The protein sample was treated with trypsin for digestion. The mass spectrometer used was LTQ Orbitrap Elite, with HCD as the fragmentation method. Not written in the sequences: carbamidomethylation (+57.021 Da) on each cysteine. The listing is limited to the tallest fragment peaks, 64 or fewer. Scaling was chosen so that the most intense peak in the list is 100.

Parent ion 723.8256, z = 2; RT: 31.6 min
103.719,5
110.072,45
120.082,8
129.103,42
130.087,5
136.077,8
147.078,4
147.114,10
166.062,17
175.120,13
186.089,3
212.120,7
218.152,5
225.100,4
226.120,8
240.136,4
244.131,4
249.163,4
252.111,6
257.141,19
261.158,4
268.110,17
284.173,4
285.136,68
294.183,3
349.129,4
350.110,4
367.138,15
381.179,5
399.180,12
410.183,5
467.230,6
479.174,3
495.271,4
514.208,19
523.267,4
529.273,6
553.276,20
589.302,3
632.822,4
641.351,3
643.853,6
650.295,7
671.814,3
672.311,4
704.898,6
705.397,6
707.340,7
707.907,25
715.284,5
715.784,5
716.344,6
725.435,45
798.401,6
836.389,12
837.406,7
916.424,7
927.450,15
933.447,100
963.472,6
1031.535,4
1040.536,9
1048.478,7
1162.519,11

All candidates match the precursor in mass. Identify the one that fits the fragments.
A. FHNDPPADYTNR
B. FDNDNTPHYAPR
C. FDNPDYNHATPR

Result: A, FHNDPPADYTNR.

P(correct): 0.99
Labelled peaks: 110.072 = imm. H; 120.082 = imm. F; 136.077 = imm. Y; 175.120 = y1; 252.111 = int(HN); 257.141 = a2; 285.136 = b2; 367.138 = int(HND); 381.179 = b7-H2O++; 399.180 = b3; 410.183 = y7-NH3++; 467.230 = y8++; 514.208 = b4; 553.276 = y4; 650.295 = y11++; 836.389 = y7; 916.424 = y8-NH3; 933.447 = y8; 1048.478 = y9; 1162.519 = y10